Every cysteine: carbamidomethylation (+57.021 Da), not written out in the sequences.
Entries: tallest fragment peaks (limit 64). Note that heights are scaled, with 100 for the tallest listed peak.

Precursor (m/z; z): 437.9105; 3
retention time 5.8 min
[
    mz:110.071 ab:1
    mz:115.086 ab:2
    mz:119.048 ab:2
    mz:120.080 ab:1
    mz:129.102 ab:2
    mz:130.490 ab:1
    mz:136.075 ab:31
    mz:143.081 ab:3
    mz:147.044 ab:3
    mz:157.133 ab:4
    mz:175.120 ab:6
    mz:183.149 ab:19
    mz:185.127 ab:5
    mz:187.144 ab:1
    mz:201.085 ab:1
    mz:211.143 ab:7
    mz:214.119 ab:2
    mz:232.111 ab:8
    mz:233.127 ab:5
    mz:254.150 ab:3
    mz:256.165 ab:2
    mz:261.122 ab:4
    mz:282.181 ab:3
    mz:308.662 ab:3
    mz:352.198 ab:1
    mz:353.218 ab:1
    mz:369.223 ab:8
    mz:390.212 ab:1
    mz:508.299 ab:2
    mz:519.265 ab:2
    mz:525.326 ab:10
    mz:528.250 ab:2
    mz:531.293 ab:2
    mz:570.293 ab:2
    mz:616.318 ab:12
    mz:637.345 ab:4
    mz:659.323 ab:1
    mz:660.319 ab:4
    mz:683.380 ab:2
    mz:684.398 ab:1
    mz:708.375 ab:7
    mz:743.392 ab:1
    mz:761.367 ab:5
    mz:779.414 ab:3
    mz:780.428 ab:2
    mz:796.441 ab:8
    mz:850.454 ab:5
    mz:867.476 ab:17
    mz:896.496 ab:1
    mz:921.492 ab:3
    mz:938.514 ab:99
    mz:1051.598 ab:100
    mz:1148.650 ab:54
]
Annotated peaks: 1051.598 y_10 | 938.514 y_9 | 1148.650 y_11 | 136.075 Imm-Y | 183.149 internal-PL-CO | 867.476 y_8 | 525.326 y_4 | 796.441 y_7 | 369.223 y_3 | 708.375 y_6-NH3 | 211.143 internal-PL | 175.120 y_1 | 850.454 y_8-NH3 | 185.127 internal-LA | 233.127 a_2 | 261.122 b_2 | 157.133 internal-LA-CO | 637.345 y_5-NH3 | 282.181 internal-PLA | 921.492 y_9-NH3 | 143.081 internal-AA | 779.414 y_7-NH3 | 508.299 y_4-NH3 | 256.165 internal-LAA | 115.086 internal-AA-CO | 214.119 internal-AAA | 352.198 y_3-NH3 | 390.212 y_7-NH3²⁺ | 353.218 internal-PLAA | 201.085 internal-AE
Candidate: YPLAAAAERPPR
Reliability: 0.99
PTMs: none
Formula: C59H94N18O16
Precursor mass error: +0.1 ppm
Intensity explained: 87%
Bonds covered: 8 of 11
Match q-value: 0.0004
Measured neutral mass: 1310.710 Da

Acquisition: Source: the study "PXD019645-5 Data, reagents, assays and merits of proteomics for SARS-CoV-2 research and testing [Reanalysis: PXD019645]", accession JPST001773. Digestion protease: trypsin. The instrument used was Orbitrap Fusion Lumos.